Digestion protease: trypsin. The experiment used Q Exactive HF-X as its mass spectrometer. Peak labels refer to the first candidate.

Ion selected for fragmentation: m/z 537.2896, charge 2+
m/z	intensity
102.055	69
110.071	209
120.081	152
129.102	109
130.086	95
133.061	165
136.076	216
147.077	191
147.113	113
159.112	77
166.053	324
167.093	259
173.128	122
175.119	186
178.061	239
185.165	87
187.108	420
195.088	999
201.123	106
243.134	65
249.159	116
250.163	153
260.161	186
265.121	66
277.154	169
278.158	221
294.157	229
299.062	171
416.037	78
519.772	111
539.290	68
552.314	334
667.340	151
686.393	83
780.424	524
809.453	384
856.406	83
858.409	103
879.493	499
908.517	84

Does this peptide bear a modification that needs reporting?
No, there is none to report.

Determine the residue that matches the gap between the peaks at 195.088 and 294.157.
They sit 99.069 apart, and that matches valine (V) (residue mass 99.068).

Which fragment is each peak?
175.12 y1 +R | 552.31 y4 +YLT | 667.34 y5 +D | 780.42 y6 +L | 879.49 y7 +V | 195.09 b2 +GH | 294.16 b3 +V | 167.09 a2 | 249.16 YL-28 internal | 277.15 YL internal | 110.07 imm(H) | 136.08 imm(Y)

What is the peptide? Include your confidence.
GHVLDYLTR
Reliability: firm, 99%

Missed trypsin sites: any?
It has none.

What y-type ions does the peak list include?
y1, y4, y5, y6 and y7.

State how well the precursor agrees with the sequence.
The mass error is -1.8 ppm, as the calculated m/z is 537.2905.